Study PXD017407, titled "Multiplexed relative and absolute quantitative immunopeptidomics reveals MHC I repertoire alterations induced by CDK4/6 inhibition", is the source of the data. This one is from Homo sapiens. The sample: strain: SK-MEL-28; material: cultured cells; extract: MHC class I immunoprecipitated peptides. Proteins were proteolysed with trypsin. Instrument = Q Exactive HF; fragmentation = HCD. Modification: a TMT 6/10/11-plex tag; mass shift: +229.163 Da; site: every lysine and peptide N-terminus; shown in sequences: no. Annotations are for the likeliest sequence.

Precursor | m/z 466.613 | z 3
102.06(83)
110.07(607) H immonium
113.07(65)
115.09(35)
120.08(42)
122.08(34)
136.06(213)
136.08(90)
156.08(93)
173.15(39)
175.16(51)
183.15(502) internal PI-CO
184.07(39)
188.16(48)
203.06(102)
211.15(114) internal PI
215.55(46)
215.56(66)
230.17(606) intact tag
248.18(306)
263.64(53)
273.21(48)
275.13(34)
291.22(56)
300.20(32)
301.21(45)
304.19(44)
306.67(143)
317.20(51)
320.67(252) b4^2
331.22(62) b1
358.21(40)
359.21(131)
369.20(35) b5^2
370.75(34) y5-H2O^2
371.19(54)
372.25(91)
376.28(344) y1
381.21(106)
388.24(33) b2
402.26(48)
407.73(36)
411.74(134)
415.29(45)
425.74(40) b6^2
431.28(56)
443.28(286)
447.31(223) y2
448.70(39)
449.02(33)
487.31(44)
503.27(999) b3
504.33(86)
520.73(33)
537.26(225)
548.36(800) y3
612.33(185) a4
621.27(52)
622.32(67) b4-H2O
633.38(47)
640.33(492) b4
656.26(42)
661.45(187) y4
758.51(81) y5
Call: TGDHPITAK [99%]
Modified residues: only the fixed ones; Elemental formula: C56[13C]8H106N14[15N]2O18; Calculated monoisotopic mass: 1396.8080 Da; Share of listed intensity explained: 62%; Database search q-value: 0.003; Precursor neutral mass: 1396.817 Da